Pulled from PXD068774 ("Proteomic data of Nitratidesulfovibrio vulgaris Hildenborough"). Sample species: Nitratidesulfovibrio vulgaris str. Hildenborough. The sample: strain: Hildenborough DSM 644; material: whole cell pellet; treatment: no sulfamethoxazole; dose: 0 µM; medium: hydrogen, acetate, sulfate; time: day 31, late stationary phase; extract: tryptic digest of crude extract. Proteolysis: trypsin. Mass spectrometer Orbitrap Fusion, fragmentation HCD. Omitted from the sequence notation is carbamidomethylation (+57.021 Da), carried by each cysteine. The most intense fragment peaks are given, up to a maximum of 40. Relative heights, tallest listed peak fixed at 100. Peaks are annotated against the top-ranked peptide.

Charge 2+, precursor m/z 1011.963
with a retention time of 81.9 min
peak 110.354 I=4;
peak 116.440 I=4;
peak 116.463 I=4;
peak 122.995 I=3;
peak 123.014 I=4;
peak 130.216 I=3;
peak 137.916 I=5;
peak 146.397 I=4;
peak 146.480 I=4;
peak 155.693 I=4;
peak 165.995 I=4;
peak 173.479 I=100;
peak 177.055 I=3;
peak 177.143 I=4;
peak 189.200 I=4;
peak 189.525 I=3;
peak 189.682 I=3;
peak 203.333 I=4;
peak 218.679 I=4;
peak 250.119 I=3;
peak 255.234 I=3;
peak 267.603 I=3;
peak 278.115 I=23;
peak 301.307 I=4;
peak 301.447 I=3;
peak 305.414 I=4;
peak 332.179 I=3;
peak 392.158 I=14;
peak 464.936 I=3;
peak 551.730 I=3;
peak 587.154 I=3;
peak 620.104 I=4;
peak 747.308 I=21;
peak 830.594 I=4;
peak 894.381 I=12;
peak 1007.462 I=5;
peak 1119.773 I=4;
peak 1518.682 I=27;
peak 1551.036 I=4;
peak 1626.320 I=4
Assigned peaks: 250.119 (a2); 278.115 (b2); 392.158 (b3); 747.308 (y6); 894.381 (y7); 1007.462 (y8); 1518.682 (y13)
Rank 1: NYNLPVDAELFPEGCER [90%]
Elemental formula: C88H131N23O30S | Calculated mass: 2021.9153 Da | Intensity explained: 33% | Backbone bonds with an ion: 6 of 16 | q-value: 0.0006 | Protein match: Menaquinone reductase, integral membrane subunit (qrcD, Q72E86) | Location: 4-20 | Protein's organism: Nitratidesulfovibrio vulgaris | Measured neutral mass: 2021.911 Da | Order taken from the database: N1-Y2, P5-E9, P12-R17